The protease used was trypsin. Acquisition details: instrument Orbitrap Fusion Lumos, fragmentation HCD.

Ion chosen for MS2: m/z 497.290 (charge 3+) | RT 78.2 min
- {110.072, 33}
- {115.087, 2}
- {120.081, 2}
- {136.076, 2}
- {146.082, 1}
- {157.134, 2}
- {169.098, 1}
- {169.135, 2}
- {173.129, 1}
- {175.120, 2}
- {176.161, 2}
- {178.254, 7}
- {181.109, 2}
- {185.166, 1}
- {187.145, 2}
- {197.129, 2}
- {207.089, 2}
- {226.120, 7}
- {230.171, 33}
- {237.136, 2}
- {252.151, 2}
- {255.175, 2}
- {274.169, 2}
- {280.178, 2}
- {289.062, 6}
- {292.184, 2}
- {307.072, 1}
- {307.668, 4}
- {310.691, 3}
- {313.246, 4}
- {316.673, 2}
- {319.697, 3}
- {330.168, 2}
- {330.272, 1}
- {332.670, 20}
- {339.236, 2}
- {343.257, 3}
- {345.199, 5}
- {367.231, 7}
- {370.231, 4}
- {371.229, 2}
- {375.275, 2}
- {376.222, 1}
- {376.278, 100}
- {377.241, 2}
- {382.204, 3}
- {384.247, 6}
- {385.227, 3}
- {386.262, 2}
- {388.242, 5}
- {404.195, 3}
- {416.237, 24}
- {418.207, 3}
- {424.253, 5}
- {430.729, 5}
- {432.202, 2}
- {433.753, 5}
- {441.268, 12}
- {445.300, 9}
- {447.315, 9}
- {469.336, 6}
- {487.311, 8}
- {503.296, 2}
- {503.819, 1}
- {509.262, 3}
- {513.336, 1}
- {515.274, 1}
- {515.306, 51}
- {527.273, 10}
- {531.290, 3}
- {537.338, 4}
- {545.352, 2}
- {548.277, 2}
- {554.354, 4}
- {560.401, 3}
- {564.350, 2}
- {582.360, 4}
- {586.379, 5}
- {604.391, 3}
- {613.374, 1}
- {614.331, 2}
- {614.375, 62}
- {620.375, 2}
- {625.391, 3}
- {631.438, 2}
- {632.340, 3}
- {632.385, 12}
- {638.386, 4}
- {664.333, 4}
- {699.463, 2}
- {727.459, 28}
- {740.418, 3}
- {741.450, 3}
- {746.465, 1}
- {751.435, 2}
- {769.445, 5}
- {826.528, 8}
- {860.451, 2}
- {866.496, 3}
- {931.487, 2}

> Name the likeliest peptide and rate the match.
(+229.16)-DAVVLVHC(+47.98)K(+229.16)
Probability correct: 90%

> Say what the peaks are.
  110.072 Imm-H
  230.171 intact tag
  237.136 int(VH)
  289.062 int(HC(+47.98))
  332.670 y3^2+
  345.199 b1
  376.278 y1
  382.204 y4^2+
  388.242 a2
  416.237 b2
  487.311 a3
  509.262 y2-18
  515.306 b3
  527.273 y2
  586.379 a4
  614.375 b4
  664.333 y3
  699.463 a5
  727.459 b5
  826.528 b6

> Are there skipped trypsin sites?
No.

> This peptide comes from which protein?
Rhodanese domain protein (Dhaf_1513, B8FP40), residues 133 to 141.

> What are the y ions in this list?
y1, y2, y3 and y4.

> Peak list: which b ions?
b1, b2, b3, b4, b5 and b6.